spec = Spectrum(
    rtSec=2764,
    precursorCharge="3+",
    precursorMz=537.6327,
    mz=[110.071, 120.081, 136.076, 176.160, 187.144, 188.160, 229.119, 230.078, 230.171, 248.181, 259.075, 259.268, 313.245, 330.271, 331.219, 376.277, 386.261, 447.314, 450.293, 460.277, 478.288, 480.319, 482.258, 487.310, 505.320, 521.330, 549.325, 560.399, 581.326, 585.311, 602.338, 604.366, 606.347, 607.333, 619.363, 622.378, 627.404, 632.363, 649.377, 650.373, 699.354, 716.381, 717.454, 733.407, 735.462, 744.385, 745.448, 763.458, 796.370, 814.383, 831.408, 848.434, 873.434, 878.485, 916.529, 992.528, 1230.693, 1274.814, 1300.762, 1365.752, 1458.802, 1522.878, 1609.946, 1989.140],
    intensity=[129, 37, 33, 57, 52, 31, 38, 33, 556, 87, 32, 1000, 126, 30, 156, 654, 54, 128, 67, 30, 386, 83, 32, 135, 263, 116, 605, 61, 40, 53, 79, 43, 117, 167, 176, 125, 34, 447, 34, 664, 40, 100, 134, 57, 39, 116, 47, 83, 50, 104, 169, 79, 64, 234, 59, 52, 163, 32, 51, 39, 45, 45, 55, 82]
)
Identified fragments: 376.277 -> y1 +K(+229.16); 505.320 -> y2 +E; 619.363 -> y3 +N; 733.407 -> y4 +N; 848.434 -> y5 +D; 331.219 -> b1 +(+229.16)-T; 478.288 -> b2 +F; 549.325 -> b3 +A; 650.373 -> b4 +T; 763.458 -> b5 +L; 878.485 -> b6 +D; 992.528 -> b7 +N; 487.310 -> y2-H2O; 602.338 -> y3-NH3; 716.381 -> y4-NH3; 831.408 -> y5-NH3; 460.277 -> b2-H2O; 632.363 -> b4-H2O; 745.448 -> b5-H2O; 450.293 -> a2; 521.330 -> a3; 622.378 -> a4; 735.462 -> a5; 229.119 -> int. LD; 230.078 -> int. DN; 120.081 -> immonium F; 230.171 -> tag ion
Proposed peptides:
1) (+229.16)-TFATLDNNEK(+229.16) (0.99)
Mods: a TMT 6/10/11-plex tag on the N-terminus and a TMT 6/10/11-plex tag on K10
Formula: C65[13C]8H117N15[15N]2O23
Monoisotopic mass: 1609.8717 Da
Error: +2.8 ppm
Intensity explained: 61%
Cleavages seen: 9 of 9
Protein match: Leucine--tRNA ligase (leuS, P36430)
Organism: Bacillus subtilis
Observed mass: 1609.876 Da
Residues the ladder does not order: none

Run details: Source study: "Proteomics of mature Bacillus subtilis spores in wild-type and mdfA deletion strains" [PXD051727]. The sample was sourced from Bacillus subtilis PY79. Recorded for this sample: strain: PY79; material: mature spores; extract: high pH reversed-phase peptide fraction; fraction: 4. Protein cleavage by trypsin. These spectra were measured on Orbitrap Fusion.